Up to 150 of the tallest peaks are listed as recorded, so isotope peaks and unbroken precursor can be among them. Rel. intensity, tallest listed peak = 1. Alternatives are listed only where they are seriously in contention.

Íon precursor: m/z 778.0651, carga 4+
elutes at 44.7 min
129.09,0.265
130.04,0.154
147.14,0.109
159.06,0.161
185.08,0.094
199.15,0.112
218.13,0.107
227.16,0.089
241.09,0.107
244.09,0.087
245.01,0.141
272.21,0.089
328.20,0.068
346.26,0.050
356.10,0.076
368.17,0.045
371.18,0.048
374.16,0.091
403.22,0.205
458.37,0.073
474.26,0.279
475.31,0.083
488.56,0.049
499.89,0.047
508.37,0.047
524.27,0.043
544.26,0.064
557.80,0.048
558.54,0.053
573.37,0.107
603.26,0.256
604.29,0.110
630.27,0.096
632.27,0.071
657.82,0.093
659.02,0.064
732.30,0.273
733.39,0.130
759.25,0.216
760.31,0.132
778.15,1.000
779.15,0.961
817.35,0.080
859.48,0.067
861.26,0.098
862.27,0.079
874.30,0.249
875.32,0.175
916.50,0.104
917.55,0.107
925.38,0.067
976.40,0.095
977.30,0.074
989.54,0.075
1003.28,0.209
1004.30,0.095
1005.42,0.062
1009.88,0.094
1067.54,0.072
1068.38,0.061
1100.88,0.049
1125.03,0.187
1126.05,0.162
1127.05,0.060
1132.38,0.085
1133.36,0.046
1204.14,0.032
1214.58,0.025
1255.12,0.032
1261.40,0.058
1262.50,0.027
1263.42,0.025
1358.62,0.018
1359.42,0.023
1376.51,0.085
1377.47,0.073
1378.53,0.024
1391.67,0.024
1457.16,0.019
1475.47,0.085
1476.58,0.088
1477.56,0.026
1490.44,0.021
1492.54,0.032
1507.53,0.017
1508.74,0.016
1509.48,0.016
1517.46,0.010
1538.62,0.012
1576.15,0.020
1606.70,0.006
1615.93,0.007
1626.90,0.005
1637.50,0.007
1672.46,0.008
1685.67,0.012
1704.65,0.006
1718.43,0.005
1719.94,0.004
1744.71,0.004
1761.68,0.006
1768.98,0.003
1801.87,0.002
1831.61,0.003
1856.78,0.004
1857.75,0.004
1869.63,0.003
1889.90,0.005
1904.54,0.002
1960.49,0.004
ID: DRWDGEDEEEDVKDNWDDEEEAGGAAK (prob. 0.99)
Mods: none
Molecular formula: C127H181N35O57
Calculated monoisotopic mass: 3108.2341 Da
Explained intensity: 51%
Cleavages seen: 21 of 26
Measured neutral mass: 3108.231 Da
Fragment annotation:
| m/z | ion |
|---|---|
| 147.14 | y1 +K |
| 218.13 | y2 +A |
| 346.26 | y4 +GA |
| 403.22 | y5 +G |
| 474.26 | y6 +A |
| 603.26 | y7 +E |
| 732.30 | y8 +E |
| 861.26 | y9 +E |
| 976.40 | y10 +D |
| 1391.67 | y13 +NWD |
| 925.38 | y17 2+ |
| 989.54 | y18 2+ +E |
| 272.21 | b2 +DR |
| 573.37 | b4 +WD |
| 630.27 | b5 +G |
| 759.25 | b6 +E |
| 874.30 | b7 +D |
| 1003.28 | b8 +E |
| 1132.38 | b9 +E |
| 1261.40 | b10 +E |
| 1376.51 | b11 +D |
| 1475.47 | b12 +V |
| 1009.88 | b16 2+ |
| 1067.54 | b17 2+ +D |
| 1125.03 | b18 2+ +D |
| 129.09 | y1-H2O |
| 328.20 | y4-H2O |
| 557.80 | b9-H2O 2+ |
| 1359.42 | b11-NH3 |
| 244.09 | a2 |
| 159.06 | immonium W |
| 475.31 | y6 M+1 |
| 604.29 | y7 M+1 |
| 733.39 | y8 M+1 |
| 760.31 | b6 M+1 |
| 875.32 | b7 M+1 |
| 977.30 | y10 M+1 |
| 1004.30 | b8 M+1 |
| 1133.36 | b9 M+1 |
| 1262.50 | b10 M+1 |
| 1377.47 | b11 M+1 |
| 1476.58 | b12 M+1 |

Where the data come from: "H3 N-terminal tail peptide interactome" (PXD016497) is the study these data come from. Organism of origin: Xenopus laevis. The sample was digested using trypsin. Tandem mass spectra were obtained on Orbitrap Fusion by means of HCD fragmentation. The fragment scans are low resolution (about ±0.5 m/z).